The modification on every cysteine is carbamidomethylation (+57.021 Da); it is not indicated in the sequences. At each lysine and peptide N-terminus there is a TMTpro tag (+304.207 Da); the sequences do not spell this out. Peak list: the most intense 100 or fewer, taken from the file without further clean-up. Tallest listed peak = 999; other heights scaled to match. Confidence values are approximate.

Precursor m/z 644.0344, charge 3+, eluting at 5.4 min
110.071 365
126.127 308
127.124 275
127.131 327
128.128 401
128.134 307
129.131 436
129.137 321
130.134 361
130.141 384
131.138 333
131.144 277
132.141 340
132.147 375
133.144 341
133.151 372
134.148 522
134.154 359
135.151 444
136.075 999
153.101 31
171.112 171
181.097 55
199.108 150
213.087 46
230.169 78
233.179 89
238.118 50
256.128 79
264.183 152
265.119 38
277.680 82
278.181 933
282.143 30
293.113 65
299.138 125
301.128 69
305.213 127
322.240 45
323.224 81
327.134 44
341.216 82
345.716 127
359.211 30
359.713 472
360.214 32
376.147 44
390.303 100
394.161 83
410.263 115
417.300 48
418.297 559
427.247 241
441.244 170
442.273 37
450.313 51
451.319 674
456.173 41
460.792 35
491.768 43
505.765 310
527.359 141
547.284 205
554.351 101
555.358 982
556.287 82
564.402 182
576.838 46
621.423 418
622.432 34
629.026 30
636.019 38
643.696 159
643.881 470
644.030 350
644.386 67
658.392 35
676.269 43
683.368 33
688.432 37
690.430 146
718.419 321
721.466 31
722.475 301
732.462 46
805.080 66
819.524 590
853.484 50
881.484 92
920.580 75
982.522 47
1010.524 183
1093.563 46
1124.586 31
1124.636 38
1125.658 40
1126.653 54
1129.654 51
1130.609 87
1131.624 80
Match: LHYYETPTGIK (confidence 99%)
Modified residues: only the fixed ones
Formula: C78[13C]14H142N16[15N]4O24
Monoisotopic mass: 1929.0857 Da
Error: -2.2 ppm
Explained intensity: 85%
Protein match: Trafficking protein particle complex subunit 1 (TRAPPC1, Q9Y5R8)
Taxon: Homo sapiens
Neutral mass: 1929.081 Da
Residues the ladder does not order: none
Fragment matches:
110.071 → H immonium
126.127 → reporter
127.124 → reporter
127.131 → reporter
128.128 → reporter
128.134 → reporter
129.131 → reporter
129.137 → reporter
130.134 → reporter
130.141 → reporter
131.138 → reporter
131.144 → reporter
132.141 → reporter
132.147 → reporter
133.144 → reporter
133.151 → reporter
134.148 → reporter
134.154 → reporter
135.151 → reporter
136.075 → Y immonium
171.112 → int GI
181.097 → int TP-18
199.108 → int TP
238.118 → int PTG-18
256.128 → int PTG
265.119 → int YE-28
278.181 → b2(2+)
293.113 → int YE
299.138 → int YY-28
301.128 → int HY
305.213 → whole tag
327.134 → int YY
359.713 → b3(2+)
360.214 → b3(2+) iso1
376.147 → int YET-18
390.303 → a1
394.161 → int YET
410.263 → y5(2+)
418.297 → b1
441.244 → b4(2+)
451.319 → y1
456.173 → int YYE
460.792 → y6(2+)
505.765 → b5(2+)
527.359 → a2
547.284 → b6-18(2+)
555.358 → b2
556.287 → b6(2+)
564.402 → y2
621.423 → y3
644.030 → parent(3+)
690.430 → a3
718.419 → b3
722.475 → y4
819.524 → y5
853.484 → a4
881.484 → b4
920.580 → y6
1010.524 → b5
1093.563 → b6-18

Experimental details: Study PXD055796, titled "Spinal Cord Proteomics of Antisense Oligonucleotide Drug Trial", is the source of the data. Derived from Homo sapiens. The sample: run type: fraction series; material: spinal cord tissue; extract: high-pH reversed-phase peptide fraction; fraction: 05. Proteins were cut into peptides with trypsin. The instrument was Orbitrap Astral, and the fragmentation method was HCD.